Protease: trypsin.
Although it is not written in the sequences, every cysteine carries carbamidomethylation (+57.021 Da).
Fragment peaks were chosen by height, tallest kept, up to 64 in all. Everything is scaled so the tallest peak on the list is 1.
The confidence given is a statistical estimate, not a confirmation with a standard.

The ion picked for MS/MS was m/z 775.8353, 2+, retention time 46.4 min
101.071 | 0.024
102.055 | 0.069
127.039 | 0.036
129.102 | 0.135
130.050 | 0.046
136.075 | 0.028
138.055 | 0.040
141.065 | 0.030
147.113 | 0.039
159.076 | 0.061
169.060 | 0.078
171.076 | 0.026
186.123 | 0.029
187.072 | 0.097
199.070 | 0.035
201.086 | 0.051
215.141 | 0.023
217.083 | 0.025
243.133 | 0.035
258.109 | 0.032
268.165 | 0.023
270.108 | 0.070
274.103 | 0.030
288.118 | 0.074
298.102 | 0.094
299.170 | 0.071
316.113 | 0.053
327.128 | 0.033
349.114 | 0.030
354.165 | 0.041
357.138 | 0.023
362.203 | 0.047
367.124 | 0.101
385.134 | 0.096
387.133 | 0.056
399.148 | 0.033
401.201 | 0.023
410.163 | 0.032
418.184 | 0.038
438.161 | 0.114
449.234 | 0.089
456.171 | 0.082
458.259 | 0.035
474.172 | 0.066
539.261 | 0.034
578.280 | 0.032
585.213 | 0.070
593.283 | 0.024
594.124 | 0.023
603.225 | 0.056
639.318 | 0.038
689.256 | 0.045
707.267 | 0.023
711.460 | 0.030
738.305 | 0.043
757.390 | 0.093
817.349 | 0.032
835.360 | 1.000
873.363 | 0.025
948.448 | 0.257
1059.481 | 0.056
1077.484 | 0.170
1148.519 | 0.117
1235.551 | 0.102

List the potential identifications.
EGESAELPCESSQK
Posterior probability: 0.99
Alternative assignments: nothing close

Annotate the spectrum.
147.113: y1+
362.203: y3+
449.234: y4+
578.280: y5+
738.305: y6+
835.360: y7+
418.184: y7++
948.448: y8+
1077.484: y9+
1148.519: y10+
1235.551: y11+
187.072: b2+
316.113: b3+
603.225: b6+
129.102: y1-H2O+
817.349: y7-H2O+
1059.481: y9-H2O+
169.060: b2-H2O+
298.102: b3-H2O+
385.134: b4-H2O+
456.171: b5-H2O+
585.213: b6-H2O+
102.055: a1+
159.076: a2+
288.118: a3+
199.070: int ES-H2O
201.086: int AE
217.083: int ES
243.133: int EL
274.103: int GES
387.133: int PCE
401.201: int SAEL
689.256: int PCESSQ
101.071: immonium Q